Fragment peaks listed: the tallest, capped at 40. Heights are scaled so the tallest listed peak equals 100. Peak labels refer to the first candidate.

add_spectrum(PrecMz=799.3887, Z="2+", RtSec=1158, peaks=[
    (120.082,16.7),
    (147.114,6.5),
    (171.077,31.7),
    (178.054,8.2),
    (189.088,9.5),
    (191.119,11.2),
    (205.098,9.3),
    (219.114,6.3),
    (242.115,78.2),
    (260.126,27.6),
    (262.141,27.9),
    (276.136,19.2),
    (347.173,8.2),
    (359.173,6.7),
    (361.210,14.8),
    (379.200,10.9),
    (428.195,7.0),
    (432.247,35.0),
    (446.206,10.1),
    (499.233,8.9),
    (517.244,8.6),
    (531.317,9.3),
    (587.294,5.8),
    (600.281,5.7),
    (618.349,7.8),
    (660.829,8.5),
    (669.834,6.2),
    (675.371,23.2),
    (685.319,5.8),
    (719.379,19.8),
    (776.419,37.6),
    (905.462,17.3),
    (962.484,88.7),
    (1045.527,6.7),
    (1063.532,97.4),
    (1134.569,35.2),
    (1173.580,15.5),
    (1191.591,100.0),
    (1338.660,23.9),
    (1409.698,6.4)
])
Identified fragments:
147.114,y1
262.141,y2
361.210,y3
432.247,y4
531.317,y5
618.349,y6
675.371,y7
776.419,y8
905.462,y9
962.484,y10
1063.532,y11
1134.569,y12
1191.591,y13
1338.660,y14
669.834,y14^2
1409.698,y15
189.088,b2
260.126,b3
1045.527,y11-H2O
1173.580,y13-H2O
587.294,y13-H2O^2
660.829,y14-H2O^2
171.077,b2-H2O
242.115,b3-H2O
446.206,b5-H2O
517.244,b6-H2O
191.119,int(AF-CO)
205.098,int(FG)
219.114,int(AF)
276.136,int(AFG)
347.173,int(AFGA)
120.082,imm F
What it could be: {"STAFGATGETGSVAVDK": 0.99}
Modified residues: none; Formula: C67H108N18O27; Calculated mass: 1596.7631 Da; Share of listed intensity explained: 92%; Bond coverage: 15 of 16; Species: Kuenenia stuttgartiensis; Precursor neutral mass: 1596.763 Da; Peptide ends: one end was not made by the enzyme; Order not fixed by the main ion series: S1-T2

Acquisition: Taxonomy: Candidatus Kuenenia stuttgartensis. Enzyme: trypsin. Acquisition: HCD on Orbitrap Fusion.